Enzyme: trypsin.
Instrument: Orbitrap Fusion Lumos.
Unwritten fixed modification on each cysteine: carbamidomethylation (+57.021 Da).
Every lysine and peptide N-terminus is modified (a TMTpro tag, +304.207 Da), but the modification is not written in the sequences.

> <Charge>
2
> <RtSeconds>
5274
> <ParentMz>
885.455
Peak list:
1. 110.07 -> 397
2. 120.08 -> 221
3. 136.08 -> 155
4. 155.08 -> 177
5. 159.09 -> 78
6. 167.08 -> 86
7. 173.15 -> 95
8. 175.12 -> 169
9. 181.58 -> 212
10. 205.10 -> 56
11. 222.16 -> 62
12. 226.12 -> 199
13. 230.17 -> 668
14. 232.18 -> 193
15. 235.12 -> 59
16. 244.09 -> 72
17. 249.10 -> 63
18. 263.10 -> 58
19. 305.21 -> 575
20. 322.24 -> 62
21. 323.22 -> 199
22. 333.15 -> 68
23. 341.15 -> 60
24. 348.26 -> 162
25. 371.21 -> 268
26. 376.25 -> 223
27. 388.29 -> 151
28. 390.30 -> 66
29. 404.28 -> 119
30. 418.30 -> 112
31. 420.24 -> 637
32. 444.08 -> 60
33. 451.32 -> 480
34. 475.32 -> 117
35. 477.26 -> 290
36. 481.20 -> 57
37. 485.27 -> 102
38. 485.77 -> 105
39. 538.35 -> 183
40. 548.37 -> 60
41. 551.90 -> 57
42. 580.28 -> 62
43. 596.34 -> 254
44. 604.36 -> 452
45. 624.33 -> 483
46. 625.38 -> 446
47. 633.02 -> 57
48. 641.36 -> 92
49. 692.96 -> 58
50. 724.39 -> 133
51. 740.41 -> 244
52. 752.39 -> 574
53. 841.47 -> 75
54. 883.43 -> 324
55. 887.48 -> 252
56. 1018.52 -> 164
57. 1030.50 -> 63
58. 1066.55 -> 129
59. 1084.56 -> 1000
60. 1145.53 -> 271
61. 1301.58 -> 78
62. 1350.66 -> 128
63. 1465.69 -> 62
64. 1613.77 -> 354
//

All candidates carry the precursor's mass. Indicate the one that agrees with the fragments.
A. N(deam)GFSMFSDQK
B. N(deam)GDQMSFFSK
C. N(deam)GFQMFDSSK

Candidate C. Matching b and y ions: 5 for A, 5 for B and 14 for C.

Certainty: 99%
Fragment assignments:
mz,ion
451.32,y1
538.35,y2
625.38,y3
740.41,y4
887.48,y5
1018.52,y6
1350.66,y9
420.24,b1
477.26,b2
624.33,b3
752.39,b4
883.43,b5
1030.50,b6
1145.53,b7
1301.58,b9-H2O
596.34,a3
724.39,a4
333.15,int. GFQ
120.08,immonium F
305.21,intact tag